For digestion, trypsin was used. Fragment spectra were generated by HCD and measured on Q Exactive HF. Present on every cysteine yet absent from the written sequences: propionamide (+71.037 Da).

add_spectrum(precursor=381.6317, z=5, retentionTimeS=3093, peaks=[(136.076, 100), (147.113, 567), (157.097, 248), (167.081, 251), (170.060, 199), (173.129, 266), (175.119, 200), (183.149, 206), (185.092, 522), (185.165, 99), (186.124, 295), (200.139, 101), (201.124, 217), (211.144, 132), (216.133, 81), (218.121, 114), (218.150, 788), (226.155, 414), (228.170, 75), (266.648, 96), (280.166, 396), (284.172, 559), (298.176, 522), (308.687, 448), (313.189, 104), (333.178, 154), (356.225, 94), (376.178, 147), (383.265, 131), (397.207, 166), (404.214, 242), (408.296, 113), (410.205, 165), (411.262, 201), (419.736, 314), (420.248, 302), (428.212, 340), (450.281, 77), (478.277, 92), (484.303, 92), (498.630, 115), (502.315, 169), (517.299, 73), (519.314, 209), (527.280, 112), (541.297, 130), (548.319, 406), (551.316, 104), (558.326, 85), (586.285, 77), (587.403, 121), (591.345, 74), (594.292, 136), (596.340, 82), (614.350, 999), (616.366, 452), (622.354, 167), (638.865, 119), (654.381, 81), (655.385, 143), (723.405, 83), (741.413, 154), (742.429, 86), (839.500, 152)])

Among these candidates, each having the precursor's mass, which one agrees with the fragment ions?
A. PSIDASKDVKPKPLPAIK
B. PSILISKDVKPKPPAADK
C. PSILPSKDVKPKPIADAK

Choose C, PSILPSKDVKPKPIADAK.

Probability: 99%
Assignments: 147.113 [y1]; 157.097 [a2]; 167.081 [b2-H2O]; 183.149 [internal LP-CO]; 185.092 [b2]; 200.139 [y2-H2O]; 201.124 [y2-NH3]; 211.144 [internal LP]; 216.133 [internal SK]; 218.150 [y2]; 226.155 [internal KP]; 228.170 [internal VK]; 280.166 [b3-H2O]; 298.176 [b3]; 313.189 [internal PSK]; 333.178 [y3]; 356.225 [y10(3+)]; 383.265 [a4]; 397.207 [internal PIAD]; 404.214 [y4]; 411.262 [b4]; 419.736 [b8(2+)]; 420.248 [y8(2+)]; 428.212 [internal PSKD]; 484.303 [y9(2+)]; 498.630 [y14(3+)]; 517.299 [y5]; 527.280 [internal PSKDV]; 591.345 [y11(2+)]; 596.340 [y6-H2O]; 614.350 [y6]; 622.354 [internal PKPIAD]; 655.385 [y12(2+)]; 839.500 [y8]